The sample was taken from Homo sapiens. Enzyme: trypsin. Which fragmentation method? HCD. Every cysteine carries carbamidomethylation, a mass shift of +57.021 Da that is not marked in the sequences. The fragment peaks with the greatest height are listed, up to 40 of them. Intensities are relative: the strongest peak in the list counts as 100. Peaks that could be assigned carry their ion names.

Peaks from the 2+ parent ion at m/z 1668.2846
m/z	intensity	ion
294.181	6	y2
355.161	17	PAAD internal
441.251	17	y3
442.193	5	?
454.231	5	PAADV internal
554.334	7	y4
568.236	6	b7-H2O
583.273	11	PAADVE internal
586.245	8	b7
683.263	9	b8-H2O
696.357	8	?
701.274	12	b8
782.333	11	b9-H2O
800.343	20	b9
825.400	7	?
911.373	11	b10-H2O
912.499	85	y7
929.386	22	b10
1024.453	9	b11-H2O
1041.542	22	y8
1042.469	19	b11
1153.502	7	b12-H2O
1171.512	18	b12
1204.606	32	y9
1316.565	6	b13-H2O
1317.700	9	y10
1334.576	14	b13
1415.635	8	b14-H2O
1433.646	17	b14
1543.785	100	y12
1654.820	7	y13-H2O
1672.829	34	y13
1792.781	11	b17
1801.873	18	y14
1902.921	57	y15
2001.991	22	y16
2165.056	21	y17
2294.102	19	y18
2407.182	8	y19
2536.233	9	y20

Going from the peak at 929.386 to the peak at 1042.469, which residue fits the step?
The residue mass of leucine or isoleucine (L/I) is 113.084, which matches the gap of 113.083.

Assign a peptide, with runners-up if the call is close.
GSDSPAADVEIEYVTEEPEIYEPNFIFFK
Certainty: very high